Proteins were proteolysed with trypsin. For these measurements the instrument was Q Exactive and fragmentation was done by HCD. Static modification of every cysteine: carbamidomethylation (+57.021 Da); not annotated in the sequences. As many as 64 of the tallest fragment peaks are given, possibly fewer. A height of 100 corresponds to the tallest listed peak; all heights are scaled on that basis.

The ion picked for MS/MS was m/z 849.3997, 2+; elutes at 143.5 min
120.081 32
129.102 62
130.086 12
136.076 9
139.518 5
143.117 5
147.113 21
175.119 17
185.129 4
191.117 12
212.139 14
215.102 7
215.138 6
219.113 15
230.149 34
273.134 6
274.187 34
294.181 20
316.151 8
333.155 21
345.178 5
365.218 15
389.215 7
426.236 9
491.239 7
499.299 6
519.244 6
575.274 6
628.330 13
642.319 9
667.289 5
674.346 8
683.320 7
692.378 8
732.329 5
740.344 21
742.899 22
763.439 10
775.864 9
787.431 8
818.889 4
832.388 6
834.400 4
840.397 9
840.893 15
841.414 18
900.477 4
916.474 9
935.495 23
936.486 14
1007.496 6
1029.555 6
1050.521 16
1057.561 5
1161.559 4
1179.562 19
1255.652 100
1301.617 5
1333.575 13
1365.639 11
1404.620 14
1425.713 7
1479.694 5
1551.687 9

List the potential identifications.
FANWEDGDRIEAFK
Reliability: 99%

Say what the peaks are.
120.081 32 imm F
129.102 62 y1-H2O+
130.086 12 y1-NH3+
136.076 9 ?
139.518 5 ?
143.117 5 ?
147.113 21 y1+
175.119 17 ?
185.129 4 ?
191.117 12 a2+
212.139 14 ?
215.102 7 ?
215.138 6 ?
219.113 15 b2+
230.149 34 ?
273.134 6 ?
274.187 34 ?
294.181 20 y2+
316.151 8 ?
333.155 21 b3+
345.178 5 ?
365.218 15 y3+
389.215 7 ?
426.236 9 ?
491.239 7 ?
499.299 6 ?
519.244 6 ?
575.274 6 ?
628.330 13 ?
642.319 9 ?
667.289 5 b11++
674.346 8 ?
683.320 7 y11++
692.378 8 ?
732.329 5 ?
740.344 21 y12++
742.899 22 ?
763.439 10 y6+
775.864 9 y13++
787.431 8 ?
818.889 4 ?
832.388 6 ?
834.400 4 ?
840.397 9 parent-H2O++
840.893 15 parent-NH3++
841.414 18 ?
900.477 4 ?
916.474 9 ?
935.495 23 y8+
936.486 14 ?
1007.496 6 ?
1029.555 6 ?
1050.521 16 y9+
1057.561 5 ?
1161.559 4 y10-H2O+
1179.562 19 y10+
1255.652 100 ?
1301.617 5 ?
1333.575 13 b11+
1365.639 11 y11+
1404.620 14 b12+
1425.713 7 ?
1479.694 5 y12+
1551.687 9 b13+
Likely interfering peptide: VDTKPELEIVADDVR (2+, m/z 849.95): 175.12 (y1+) | 215.10 (b2+) | 274.19 (y2+) | 316.15 (b3+) | 389.22 (y3+) | 575.27 (y5+) | 674.35 (y6+) | 787.43 (y7+) | 916.47 (y8+) | 1029.56 (y9+) | 1255.65 (y11+) | 1425.71 (b13+)